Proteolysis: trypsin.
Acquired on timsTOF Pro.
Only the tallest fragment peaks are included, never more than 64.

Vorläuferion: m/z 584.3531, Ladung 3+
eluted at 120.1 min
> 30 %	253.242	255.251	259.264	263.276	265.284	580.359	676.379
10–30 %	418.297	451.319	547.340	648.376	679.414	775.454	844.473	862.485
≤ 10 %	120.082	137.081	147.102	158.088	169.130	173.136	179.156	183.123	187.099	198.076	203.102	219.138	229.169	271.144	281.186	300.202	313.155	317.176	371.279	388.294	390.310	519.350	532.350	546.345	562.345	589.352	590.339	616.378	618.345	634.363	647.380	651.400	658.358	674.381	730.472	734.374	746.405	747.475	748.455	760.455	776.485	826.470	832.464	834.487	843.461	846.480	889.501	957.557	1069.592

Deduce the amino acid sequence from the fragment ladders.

The precursor at m/z 584.3531 with charge 3+ has a neutral mass of 1750.037 Da.

Stepping through the y ions from the C-terminus, beginning from water plus a proton (19.018):
y1 451.319: +432.301 = K(+304.21)
y2 580.359: +129.040 = E
y4 776.485: +196.126 = possibly P + V (order not shown)
Step from the final y ion to the whole peptide (MH+): 974.56 = a gap, not read here

Start at 1.007 (a proton) and follow the b series from the N-terminus:
b1 418.297: +417.290 = L/I with the terminal +304.21
b2 547.340: +129.043 = E
b3 676.379: +129.039 = E
b4 775.454: +99.075 = V
b5 862.485: +87.031 = S

Given the precursor mass, the b ion at 862.485 and the y ion at 776.485 break bonds that are 113.08 apart: L/I

These steps get as far as (tmtpro)-LEEVSL<196.126>EK(tmtpro), leaving the gaps open. Read L as L or I.

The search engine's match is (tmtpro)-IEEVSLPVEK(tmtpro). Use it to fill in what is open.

196.126 = PV (calculated 196.121)
Whole peptide: calculated 1750.037 Da, measured 1750.037.

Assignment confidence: 99%
Peak labels: 451.32 = y1; 580.36 = y2; 776.49 = y4; 418.30 = b1; 547.34 = b2; 676.38 = b3; 775.45 = b4; 862.49 = b5; 562.35 = y2-H2O; 844.47 = b5-H2O; 957.56 = b6-H2O; 390.31 = a1; 519.35 = a2; 648.38 = a3; 834.49 = a5